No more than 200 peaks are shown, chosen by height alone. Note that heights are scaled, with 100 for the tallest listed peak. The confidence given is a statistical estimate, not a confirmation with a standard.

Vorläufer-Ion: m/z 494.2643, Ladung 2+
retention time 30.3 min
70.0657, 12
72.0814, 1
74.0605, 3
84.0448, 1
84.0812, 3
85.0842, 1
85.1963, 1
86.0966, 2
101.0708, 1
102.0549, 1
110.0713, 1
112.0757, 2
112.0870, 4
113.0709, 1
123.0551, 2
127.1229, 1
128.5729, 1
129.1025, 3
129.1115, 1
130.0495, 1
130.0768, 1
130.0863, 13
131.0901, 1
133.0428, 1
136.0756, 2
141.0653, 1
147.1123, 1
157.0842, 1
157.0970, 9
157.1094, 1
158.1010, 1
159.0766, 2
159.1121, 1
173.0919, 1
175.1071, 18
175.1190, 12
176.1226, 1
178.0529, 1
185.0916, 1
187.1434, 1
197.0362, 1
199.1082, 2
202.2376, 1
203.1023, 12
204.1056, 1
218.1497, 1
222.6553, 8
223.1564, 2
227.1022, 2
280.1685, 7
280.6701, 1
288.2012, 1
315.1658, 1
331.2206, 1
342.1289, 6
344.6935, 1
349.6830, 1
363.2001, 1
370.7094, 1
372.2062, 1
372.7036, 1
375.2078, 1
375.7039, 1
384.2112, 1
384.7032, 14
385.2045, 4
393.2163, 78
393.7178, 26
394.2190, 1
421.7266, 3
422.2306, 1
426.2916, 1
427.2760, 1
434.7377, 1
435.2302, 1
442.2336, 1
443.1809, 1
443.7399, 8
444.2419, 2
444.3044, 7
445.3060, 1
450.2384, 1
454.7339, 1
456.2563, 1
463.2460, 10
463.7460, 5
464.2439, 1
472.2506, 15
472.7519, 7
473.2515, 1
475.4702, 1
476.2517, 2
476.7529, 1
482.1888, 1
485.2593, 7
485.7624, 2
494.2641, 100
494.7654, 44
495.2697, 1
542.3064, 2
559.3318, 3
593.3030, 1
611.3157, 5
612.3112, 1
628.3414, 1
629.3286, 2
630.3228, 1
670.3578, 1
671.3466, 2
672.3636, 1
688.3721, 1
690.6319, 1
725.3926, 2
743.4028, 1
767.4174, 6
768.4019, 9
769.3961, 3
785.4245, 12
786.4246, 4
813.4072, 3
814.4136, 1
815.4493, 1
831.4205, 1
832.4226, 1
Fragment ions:
* 175.1190 = y1
* 331.2206 = y2
* 444.3044 = y3
* 559.3318 = y4
* 280.1685 = y4++
* 688.3721 = y5
* 344.6935 = y5++
* 785.4245 = y6
* 393.2163 = y6++
* 443.7399 = y7++
* 203.1023 = b2
* 813.4072 = b7
* 157.1094 = y1-H2O
* 426.2916 = y3-H2O
* 427.2760 = y3-NH3
* 542.3064 = y4-NH3
* 670.3578 = y5-H2O
* 671.3466 = y5-NH3
* 767.4174 = y6-H2O
* 768.4019 = y6-NH3
* 384.2112 = y6-H2O++
* 384.7032 = y6-NH3++
* 434.7377 = y7-H2O++
* 435.2302 = y7-NH3++
* 185.0916 = b2-H2O
* 74.0605 = a1
* 175.1071 = a2
* 485.2593 = precursor-H2O++
* 494.2641 = precursor++
* 199.1082 = int. TP
* 227.1022 = int. PE
* 342.1289 = int. PED
* 611.3157 = int. PEDLR
* 70.0657 = imm(P)
* 84.0448 = imm(E-H2O)
* 86.0966 = imm(L/I)
* 102.0549 = imm(E)
* 112.0870 = imm(R-NH3)
* 129.1115 = imm(R)
* 176.1226 = y1 M+1
* 204.1056 = b2 M+1
* 280.6701 = y4++ M+1
* 385.2045 = y6-NH3++ M+1
* 393.7178 = y6++ M+1
* 394.2190 = y6++ M+2
* 444.2419 = y7++ M+1
* 445.3060 = y3 M+1
* 485.7624 = precursor-H2O++ M+1
* 494.7654 = precursor++ M+1
* 495.2697 = precursor++ M+2
* 786.4246 = y6 M+1
* 814.4136 = b7 M+1
Assignment: TTPEDLRR
Match confidence: 0.99
Modified residues: none
Mass error: -0.5 ppm
Bond coverage: 7 of 7
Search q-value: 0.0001
Source protein: LD32469p (SC35, Q9V3T8)
Order not fixed by the main ion series: none

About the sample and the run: The sample material stems from Drosophila melanogaster. The study maps in vivo protein partners of Dicer-2 in adult fruit flies by anti-GFP immunoprecipitation and mass spectrometry. Dicer-2 null flies complemented with wild-type, helicase-mutant or RNase III-mutant GFP::Dicer-2 were compared with control lines (wild-type and GFP-expressing) after mock (TRIS) or Drosophila C virus injection, in triplicate. Whole flies lysed, anti-GFP immunoprecipitation (uMACS), methanol/ammonium acetate precipitation, reduction-alkylation, trypsin digestion; nanoLC C18 reversed-phase, Q Exactive Plus, positive mode DDA, HCD; spectral counting. Experimental condition: material: whole adult flies; extract: anti-GFP immunoprecipitate. Protease: trypsin.